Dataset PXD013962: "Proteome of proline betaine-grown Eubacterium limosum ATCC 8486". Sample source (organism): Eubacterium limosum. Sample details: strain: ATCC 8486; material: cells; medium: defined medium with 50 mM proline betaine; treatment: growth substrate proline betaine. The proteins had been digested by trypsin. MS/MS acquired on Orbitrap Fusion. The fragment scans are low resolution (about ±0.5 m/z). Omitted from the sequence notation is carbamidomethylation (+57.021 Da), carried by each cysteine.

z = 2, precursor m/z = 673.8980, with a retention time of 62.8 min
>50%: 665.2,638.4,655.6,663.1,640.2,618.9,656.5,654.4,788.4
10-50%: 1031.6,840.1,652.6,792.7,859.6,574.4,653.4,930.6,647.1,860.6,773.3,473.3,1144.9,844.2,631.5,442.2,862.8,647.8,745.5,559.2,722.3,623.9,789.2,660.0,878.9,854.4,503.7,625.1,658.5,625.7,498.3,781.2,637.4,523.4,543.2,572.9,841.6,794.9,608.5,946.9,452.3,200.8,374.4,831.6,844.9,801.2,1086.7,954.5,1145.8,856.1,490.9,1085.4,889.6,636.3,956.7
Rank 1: TTLTAAITTVLNK 99%
PTMs: none
Formula: C59H107N15O20
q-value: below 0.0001
Stretches of unproven order: I7-T8, N12-K13
Matched peaks:
  665.2 p-H2O^2
  654.4 b_7-H2O
  788.4 y_7
  1031.6 y_10
  859.6 y_8
  574.4 y_5
  930.6 y_9
  773.3 b_8
  473.3 y_4
  1144.9 y_11
  559.2 b_6
  572.9 y_11^2
  841.6 y_8-H2O
  374.4 y_3
  1086.7 b_11
  1145.8 y_11+i